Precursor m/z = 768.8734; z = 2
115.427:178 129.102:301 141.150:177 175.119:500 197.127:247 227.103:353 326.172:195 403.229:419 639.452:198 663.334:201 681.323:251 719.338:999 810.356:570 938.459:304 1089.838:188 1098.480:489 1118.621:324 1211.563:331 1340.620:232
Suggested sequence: VPELC[+57.0215]KEYDIDR - very high, 99%
Elemental formula: C66H105N17O23S; Precursor error: +2.1 ppm; Intensity explained: 76%; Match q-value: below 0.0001; Organism: Bacillus atrophaeus; Observed mass: 1535.732 Da; Order not fixed by the main ion series: Y8-D9, I10-D11
Matched peaks:
  719.338 y11²⁺
  810.356 y6
  175.119 y1
  1098.480 y8
  403.229 y3
  227.103 internal PE
  1211.563 y9
  938.459 y7
  681.323 y5
  197.127 b2
  1340.620 y10
  326.172 b3

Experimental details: The specimen is from Bacillus atrophaeus ATCC 9372. Conditions of this sample: strain: ATCC 9372; material: spores; extract: SDS-PAGE single band, trypsin digest. Digest: trypsin. Recorded on Q Exactive HF.